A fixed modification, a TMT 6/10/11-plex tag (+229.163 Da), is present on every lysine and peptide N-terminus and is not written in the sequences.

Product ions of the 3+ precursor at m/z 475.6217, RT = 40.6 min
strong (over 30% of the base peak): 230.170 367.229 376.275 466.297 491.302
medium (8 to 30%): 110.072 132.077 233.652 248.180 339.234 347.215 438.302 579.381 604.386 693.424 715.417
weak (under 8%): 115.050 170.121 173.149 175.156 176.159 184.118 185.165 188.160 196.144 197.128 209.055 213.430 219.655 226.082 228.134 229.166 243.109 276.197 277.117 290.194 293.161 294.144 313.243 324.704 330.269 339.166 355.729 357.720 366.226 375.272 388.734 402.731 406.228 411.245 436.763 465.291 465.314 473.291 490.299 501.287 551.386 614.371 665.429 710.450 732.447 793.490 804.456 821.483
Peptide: HVLNQIDK
ID confidence: high, 99%
Modifications: only the fixed ones
Elemental formula: C58[13C]8H111N15[15N]2O17
Calculated mass: 1423.8553 Da
Mass error: -8.4 ppm
Cleavages seen: 7 of 7
Measured neutral mass: 1423.843 Da
Order taken from the database: none
Annotated peaks: imm. H (110.072), b1(2+) (184.118), int. LN (228.134), tag ion (230.170), b2(2+) (233.652), int. NQ (243.109), b3(2+) (290.194), a1 (339.234), b4(2+) (347.215), y4-H2O(2+) (357.720), b1 (367.229), y1 (376.275), b5-NH3(2+) (402.731), b5(2+) (411.245), a2 (438.302), b2 (466.297), y2-H2O (473.291), y2 (491.302), a3 (551.386), b3 (579.381), y3 (604.386), a4 (665.429), b4 (693.424), y4-NH3 (715.417), y4 (732.447), a5 (793.490), b5-NH3 (804.456), b5 (821.483)

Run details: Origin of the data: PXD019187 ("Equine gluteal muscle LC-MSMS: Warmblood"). The specimen is from Equus caballus. Sample details: strain: Warmblood; material: gluteus medius muscle; mixed groups: myofibrillar myopathy and control horses in one TMT10 set; extract: RIPA buffer protein extract, tryptic peptides. Protein cleavage by trypsin. The spectra were recorded on Q Exactive HF.